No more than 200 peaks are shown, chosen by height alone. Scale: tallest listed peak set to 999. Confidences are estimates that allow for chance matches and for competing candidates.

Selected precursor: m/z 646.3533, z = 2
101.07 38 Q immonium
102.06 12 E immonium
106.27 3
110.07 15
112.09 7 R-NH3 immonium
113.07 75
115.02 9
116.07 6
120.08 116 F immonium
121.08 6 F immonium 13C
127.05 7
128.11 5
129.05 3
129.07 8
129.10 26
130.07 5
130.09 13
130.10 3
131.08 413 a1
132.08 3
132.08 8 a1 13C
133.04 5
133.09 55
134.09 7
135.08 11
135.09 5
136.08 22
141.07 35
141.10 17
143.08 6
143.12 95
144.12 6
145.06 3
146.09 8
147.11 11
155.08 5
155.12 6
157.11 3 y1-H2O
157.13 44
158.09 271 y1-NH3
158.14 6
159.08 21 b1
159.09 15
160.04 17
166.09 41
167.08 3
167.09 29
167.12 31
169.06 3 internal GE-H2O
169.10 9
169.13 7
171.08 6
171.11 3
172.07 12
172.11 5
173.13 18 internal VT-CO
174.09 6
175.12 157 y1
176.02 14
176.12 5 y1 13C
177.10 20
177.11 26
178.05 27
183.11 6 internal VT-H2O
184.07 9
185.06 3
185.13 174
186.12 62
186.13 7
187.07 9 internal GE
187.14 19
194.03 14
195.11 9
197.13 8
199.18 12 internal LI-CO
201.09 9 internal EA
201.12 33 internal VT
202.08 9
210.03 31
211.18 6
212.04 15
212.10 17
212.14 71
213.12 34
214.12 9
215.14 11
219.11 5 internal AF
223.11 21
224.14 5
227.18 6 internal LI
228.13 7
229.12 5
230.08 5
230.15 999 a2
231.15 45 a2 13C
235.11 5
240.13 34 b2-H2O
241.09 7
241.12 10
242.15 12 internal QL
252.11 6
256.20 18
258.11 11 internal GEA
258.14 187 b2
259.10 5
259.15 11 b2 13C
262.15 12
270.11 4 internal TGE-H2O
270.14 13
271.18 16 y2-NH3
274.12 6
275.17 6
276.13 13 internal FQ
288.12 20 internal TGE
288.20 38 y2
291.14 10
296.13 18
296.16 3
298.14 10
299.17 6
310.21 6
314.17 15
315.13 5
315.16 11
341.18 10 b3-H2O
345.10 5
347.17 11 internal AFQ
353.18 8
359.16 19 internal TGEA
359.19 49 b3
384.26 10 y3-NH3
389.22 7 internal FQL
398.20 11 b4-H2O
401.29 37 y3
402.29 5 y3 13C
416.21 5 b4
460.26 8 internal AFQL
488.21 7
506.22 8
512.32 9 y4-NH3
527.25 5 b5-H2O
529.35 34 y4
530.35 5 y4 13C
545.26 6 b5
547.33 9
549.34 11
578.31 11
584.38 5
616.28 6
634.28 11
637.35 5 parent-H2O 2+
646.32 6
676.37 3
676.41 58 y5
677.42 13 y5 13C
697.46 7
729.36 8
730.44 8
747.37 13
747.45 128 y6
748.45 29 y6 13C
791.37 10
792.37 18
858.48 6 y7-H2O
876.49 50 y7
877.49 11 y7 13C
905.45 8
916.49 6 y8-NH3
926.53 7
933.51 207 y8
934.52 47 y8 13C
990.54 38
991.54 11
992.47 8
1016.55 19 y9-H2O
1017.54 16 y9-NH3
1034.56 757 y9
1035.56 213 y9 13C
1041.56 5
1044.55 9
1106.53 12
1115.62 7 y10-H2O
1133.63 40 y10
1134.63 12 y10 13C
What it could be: {"[Carbamidomethyl]-TVTGEAFQLIR": 0.75}
Measured neutral mass: 1290.692 Da

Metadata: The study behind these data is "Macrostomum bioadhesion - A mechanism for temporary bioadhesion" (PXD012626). The sample under study is from Macrostomum lignano. Footprint, tail tissue or PNA pull-down proteins reduced (DTT), alkylated (iodoacetamide), digested with trypsin, chymotrypsin, V8, LysC or LysN, ZipTip C18 cleanup; nano-HPLC C18 column coupled to Q Exactive. Proteins were digested with trypsin. Fragment spectra were generated by HCD and measured on Q Exactive.